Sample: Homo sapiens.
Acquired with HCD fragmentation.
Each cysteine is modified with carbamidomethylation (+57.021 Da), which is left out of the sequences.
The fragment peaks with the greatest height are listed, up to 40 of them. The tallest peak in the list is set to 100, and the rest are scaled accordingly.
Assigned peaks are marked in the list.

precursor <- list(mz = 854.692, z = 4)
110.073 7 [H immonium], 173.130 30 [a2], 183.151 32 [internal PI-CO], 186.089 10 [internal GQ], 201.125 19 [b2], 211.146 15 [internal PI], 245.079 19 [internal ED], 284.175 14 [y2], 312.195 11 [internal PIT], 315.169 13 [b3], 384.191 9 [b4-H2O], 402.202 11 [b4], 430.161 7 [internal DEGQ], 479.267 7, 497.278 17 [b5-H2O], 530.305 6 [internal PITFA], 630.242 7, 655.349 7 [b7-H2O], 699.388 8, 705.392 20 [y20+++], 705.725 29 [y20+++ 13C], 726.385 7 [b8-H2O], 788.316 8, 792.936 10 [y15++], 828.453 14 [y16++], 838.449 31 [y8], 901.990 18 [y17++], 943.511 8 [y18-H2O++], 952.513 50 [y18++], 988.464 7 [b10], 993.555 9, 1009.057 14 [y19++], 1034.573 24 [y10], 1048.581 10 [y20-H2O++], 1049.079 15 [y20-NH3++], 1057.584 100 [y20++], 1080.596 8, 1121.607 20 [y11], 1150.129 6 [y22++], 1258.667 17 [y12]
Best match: TVNSLSAAEDEGQPITFAVQVHSPVPSEAGIHK
Certainty: confident
Also possible: none found
Chemical formula: C149H235N41O51
Matched intensity: 93%
Backbone bonds with an ion: 16 of 32
Neutral mass: 3414.739 Da
Residues the ladder does not order: T1-V2, L5-D10, G12-Q13, V19-V21, P24-V25, P26-I31, H32-K33